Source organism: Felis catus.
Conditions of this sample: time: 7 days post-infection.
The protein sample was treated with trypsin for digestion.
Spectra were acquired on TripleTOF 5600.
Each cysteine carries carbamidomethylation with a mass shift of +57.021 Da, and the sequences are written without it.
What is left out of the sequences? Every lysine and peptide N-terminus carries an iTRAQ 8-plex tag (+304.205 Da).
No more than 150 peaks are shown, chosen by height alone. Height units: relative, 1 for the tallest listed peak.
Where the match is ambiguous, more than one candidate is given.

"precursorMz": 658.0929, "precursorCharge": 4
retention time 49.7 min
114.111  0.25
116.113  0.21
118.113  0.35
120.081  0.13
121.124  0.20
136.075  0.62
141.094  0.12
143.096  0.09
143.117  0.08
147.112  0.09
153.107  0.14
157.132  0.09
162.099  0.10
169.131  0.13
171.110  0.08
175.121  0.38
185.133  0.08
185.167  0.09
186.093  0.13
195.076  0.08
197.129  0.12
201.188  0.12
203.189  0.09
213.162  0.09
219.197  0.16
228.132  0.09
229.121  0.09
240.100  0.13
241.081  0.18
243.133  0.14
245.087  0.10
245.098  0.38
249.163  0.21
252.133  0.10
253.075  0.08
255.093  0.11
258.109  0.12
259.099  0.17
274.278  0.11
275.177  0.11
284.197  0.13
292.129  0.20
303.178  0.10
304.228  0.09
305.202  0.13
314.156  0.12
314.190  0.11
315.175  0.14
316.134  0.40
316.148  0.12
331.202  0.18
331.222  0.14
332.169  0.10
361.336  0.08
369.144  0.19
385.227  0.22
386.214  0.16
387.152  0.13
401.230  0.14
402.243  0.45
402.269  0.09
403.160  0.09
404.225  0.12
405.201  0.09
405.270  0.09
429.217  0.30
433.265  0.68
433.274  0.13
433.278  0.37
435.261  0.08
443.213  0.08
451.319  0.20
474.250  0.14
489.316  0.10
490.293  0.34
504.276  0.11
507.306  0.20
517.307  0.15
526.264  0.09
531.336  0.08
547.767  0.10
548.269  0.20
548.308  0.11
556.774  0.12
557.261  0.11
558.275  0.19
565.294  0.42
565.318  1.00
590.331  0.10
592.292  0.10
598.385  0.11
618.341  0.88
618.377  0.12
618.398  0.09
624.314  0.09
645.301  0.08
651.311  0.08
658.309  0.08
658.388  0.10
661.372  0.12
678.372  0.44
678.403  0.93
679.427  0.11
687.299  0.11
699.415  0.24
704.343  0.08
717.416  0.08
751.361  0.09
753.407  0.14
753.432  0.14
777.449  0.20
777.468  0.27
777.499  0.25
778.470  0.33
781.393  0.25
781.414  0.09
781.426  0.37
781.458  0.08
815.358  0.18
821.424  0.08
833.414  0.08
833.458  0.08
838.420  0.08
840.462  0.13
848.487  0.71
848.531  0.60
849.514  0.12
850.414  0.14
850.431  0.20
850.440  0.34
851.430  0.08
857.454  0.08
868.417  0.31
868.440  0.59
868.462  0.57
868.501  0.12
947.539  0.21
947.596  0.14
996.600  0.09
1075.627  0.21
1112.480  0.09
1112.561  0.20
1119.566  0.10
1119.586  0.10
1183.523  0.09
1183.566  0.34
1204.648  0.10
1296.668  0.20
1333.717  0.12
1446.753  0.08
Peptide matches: {"QGQYSPM[Oxidation]AIEEQVAVIYAGVR": 0.99}
Formula: C109[13C]7H185N30[15N]O36S | Calculated monoisotopic mass: 2628.3524 Da | Precursor error: -3.8 ppm | Intensity explained: 39% | Bonds covered: 15 of 20 | Protein match: ATP synthase subunit alpha (ATP5F1A, A0ABI7YD11) | Residues: 473-493 | Precursor neutral mass: 2628.342 Da | Order taken from the database: P6-A8, Q12-V13, A18-V20
What each peak is: 175.121 = y1, 402.243 = y4, 565.318 = y5, 678.403 = y6, 777.468 = y7, 848.487 = y8, 1075.627 = y10, 1204.648 = y11, 1333.717 = y12, 433.274 = b1, 490.293 = b2, 618.341 = b3, 781.426 = b4, 868.440 = b5, 1183.566 = b8, 1296.668 = b9, 385.227 = y4-NH3, 661.372 = y6-NH3, 850.440 = b5-H2O, 405.270 = a1, 284.197 = int. AVI, 292.129 = int. YAG, 316.134 = int. PM[Oxidation]A, 369.144 = int. EEQ-H2O, 387.152 = int. EEQ, 429.217 = int. PM[Oxidation]AI, 443.213 = int. AIEE, 687.299 = int. PM[Oxidation]AIEE, 136.075 = immonium Y, 114.111 = tag reporter, 116.113 = tag reporter, 118.113 = tag reporter